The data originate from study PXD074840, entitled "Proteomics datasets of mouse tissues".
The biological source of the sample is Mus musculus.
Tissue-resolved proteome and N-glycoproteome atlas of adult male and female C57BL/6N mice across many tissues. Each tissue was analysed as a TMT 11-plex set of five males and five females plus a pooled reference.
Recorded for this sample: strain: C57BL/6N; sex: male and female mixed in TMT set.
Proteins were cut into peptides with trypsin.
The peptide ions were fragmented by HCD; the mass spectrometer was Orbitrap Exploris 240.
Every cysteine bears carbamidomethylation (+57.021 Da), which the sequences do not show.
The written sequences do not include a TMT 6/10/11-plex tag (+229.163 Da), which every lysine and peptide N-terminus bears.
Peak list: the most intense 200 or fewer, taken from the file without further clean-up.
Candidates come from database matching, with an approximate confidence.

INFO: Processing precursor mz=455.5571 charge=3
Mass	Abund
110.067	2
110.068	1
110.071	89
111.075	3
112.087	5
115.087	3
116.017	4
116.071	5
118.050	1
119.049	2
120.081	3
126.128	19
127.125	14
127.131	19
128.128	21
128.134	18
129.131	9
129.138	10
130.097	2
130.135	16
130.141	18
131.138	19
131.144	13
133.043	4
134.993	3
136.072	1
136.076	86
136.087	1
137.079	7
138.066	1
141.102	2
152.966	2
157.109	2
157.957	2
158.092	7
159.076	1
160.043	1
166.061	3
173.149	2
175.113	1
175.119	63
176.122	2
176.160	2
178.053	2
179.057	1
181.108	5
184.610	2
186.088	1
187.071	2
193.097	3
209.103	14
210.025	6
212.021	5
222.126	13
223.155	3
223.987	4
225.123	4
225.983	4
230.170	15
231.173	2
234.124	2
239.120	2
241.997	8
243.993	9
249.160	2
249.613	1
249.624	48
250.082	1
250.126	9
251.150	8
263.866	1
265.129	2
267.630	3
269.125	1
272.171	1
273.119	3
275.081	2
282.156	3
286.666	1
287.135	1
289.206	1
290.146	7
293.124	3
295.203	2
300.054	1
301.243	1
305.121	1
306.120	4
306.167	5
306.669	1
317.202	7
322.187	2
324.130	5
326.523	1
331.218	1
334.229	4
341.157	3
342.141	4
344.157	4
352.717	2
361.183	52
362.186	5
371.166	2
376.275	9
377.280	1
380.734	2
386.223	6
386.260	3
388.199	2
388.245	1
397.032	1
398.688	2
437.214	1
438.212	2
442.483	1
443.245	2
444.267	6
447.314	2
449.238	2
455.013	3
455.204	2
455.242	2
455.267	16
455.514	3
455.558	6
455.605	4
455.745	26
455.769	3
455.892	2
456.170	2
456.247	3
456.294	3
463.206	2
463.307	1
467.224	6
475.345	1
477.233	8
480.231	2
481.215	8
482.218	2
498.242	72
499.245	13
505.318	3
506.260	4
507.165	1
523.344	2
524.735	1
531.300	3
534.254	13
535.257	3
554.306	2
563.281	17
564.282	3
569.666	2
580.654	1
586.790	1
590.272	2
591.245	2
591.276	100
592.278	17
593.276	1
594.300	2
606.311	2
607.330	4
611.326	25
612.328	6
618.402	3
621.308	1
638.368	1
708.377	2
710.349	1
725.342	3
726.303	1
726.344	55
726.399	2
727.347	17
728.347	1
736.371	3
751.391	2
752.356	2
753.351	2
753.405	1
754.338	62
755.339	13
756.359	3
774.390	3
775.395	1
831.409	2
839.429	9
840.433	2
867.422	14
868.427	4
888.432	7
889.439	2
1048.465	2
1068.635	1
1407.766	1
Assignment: SCGGYLHADR - 0.99
Modifications: only the fixed ones | Molecular formula: C54[13C]4H90N17[15N]O18S | Calculated monoisotopic mass: 1363.6506 Da | Mass error: -0.8 ppm | Explained intensity: 78% | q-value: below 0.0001 | Protein: Cubilin (Cubn, Q9JLB4) | Species: Mus musculus | Order not shown by the fragments: none
Peak labels:
m/z 175.119: y1
m/z 290.146: y2
m/z 361.183: y3
m/z 498.242: y4
m/z 249.624: y4 2+
m/z 611.326: y5
m/z 306.167: y5 2+
m/z 774.390: y6
m/z 831.409: y7
m/z 888.432: y8
m/z 1048.465: y9
m/z 524.735: y9 2+
m/z 317.202: b1
m/z 477.233: b2
m/z 534.254: b3
m/z 591.276: b4
m/z 754.338: b5
m/z 867.422: b6
m/z 157.109: y1-H2O
m/z 158.092: y1-NH3
m/z 273.119: y2-NH3
m/z 344.157: y3-NH3
m/z 480.231: y4-H2O
m/z 481.215: y4-NH3
m/z 594.300: y5-NH3
m/z 289.206: a1
m/z 449.238: a2
m/z 506.260: a3
m/z 563.281: a4
m/z 726.344: a5
m/z 839.429: a6
m/z 455.558: parent 3+
m/z 159.076: internal-AD-CO
m/z 181.108: internal-HA-CO
m/z 187.071: internal-AD
m/z 209.103: internal-HA
m/z 223.155: internal-LH-CO
m/z 251.150: internal-LH
m/z 275.081: internal-CGG
m/z 322.187: internal-LHA
m/z 324.130: internal-HAD
m/z 437.214: internal-LHAD
m/z 110.071: H immonium
m/z 112.087: R-NH3 immonium
m/z 133.043: C(cam) immonium
m/z 136.076: Y immonium
m/z 230.170: whole tag
m/z 126.128: tag reporter
m/z 127.125: tag reporter
m/z 127.131: tag reporter
m/z 128.128: tag reporter
m/z 128.134: tag reporter
m/z 129.131: tag reporter
m/z 129.138: tag reporter
m/z 130.135: tag reporter
m/z 130.141: tag reporter
m/z 131.138: tag reporter
m/z 131.144: tag reporter
m/z 111.075: H immonium M+1
m/z 137.079: Y immonium M+1
m/z 176.122: y1 M+1
m/z 231.173: whole tag M+1
m/z 250.126: y4 2+ M+1
m/z 306.669: y5 2+ M+1
m/z 362.186: y3 M+1
m/z 482.218: y4-NH3 M+1
m/z 499.245: y4 M+1
m/z 535.257: b3 M+1
m/z 564.282: a4 M+1
m/z 592.278: b4 M+1
m/z 612.328: y5 M+1
m/z 727.347: a5 M+1
m/z 728.347: a5 M+2
m/z 755.339: b5 M+1
m/z 775.395: y6 M+1
m/z 840.433: a6 M+1
m/z 868.427: b6 M+1
m/z 889.439: y8 M+1